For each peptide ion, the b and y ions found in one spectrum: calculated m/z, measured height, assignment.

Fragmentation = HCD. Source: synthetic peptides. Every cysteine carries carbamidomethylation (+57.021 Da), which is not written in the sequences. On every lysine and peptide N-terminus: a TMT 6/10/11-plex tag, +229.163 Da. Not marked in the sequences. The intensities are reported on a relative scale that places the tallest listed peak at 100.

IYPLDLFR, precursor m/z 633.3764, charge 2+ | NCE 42
<pre>
(175.119 | 71) y1,
(322.187 | 10) y2,
(343.254 | 66) b1,
(380.721 | 2) y6++,
(435.271 | 100) y3,
(506.318 | 60) b2,
(550.298 | 6) y4,
(603.370 | 4) b3,
(663.382 | 3) y5,
(716.454 | 6) b4,
(760.435 | 22) y6,
(831.481 | 52) b5,
(923.499 | 19) y7,
(944.565 | 6) b6
</pre>

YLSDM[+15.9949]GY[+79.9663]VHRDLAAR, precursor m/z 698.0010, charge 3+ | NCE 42
<pre>
(175.119 | 100) y1,
(246.156 | 14) y2,
(317.193 | 15) y3,
(351.206 | 10) y6++,
(393.234 | 57) b1,
(419.736 | 16) y7++,
(430.277 | 76) y4,
(469.270 | 10) y8++,
(506.318 | 28) b2,
(545.304 | 29) y5,
(593.350 | 15) b3,
(619.296 | 10) y10++,
(708.377 | 59) b4,
(838.464 | 3) y7
</pre>

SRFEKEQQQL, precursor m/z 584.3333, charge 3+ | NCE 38
<pre>
(132.102 | 43) y1,
(237.155 | 60) b2++,
(260.160 | 37) y2,
(310.690 | 7) b3++,
(317.202 | 13) b1,
(375.211 | 47) b4++,
(388.219 | 10) y3,
(473.303 | 10) b2,
(516.278 | 7) y4,
(553.840 | 27) b5++,
(618.361 | 100) b6++,
(682.390 | 83) b7++,
(717.899 | 23) y9++,
(746.420 | 100) b8++,
(749.414 | 17) b4,
(810.449 | 23) b9++,
(1002.578 | 10) y6
</pre>

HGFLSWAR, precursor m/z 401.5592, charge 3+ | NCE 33
<pre>
(175.119 | 30) y1,
(184.118 | 39) b1++,
(212.629 | 15) b2++,
(246.156 | 21) y2,
(260.137 | 1) y4++,
(286.163 | 9) b3++,
(342.705 | 1) b4++,
(367.229 | 20) b1,
(424.251 | 79) b2,
(432.235 | 29) y3,
(519.267 | 100) y4,
(571.319 | 63) b3,
(632.352 | 35) y5,
(684.403 | 4) b4,
(779.420 | 3) y6,
(836.441 | 2) y7
</pre>

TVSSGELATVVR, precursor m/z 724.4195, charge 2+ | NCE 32
<pre>
(175.119 | 100) y1,
(331.218 | 39) b1,
(430.286 | 29) b2,
(517.318 | 12) b3,
(545.341 | 7) y5,
(604.350 | 9) b4,
(658.425 | 19) y6,
(790.414 | 55) b6,
(844.489 | 13) y8,
(903.498 | 19) b7,
(931.521 | 19) y9,
(974.536 | 28) b8,
(1018.553 | 50) y10,
(1075.583 | 23) b9,
(1117.621 | 43) y11,
(1174.652 | 13) b10,
(1273.720 | 62) b11
</pre>

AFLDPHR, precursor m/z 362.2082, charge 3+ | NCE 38
<pre>
(156.593 | 12) y2++,
(175.119 | 79) y1,
(205.119 | 38) y3++,
(301.207 | 100) b1,
(312.178 | 89) y2,
(409.231 | 60) y3,
(448.276 | 92) b2,
(524.258 | 2) y4,
(561.360 | 11) b3,
(676.387 | 13) b4
</pre>

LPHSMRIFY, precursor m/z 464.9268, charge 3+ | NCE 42
<pre>
(182.081 | 9) y1,
(289.187 | 7) b3++,
(329.150 | 3) y2,
(332.703 | 7) b4++,
(343.254 | 100) b1,
(398.223 | 1) b5++,
(440.307 | 15) b2,
(476.273 | 5) b6++,
(577.366 | 3) b3,
(598.335 | 2) y4,
(664.398 | 1) b4,
(729.375 | 7) y5,
(816.407 | 25) y6,
(953.466 | 3) y7,
(1050.519 | 1) y8
</pre>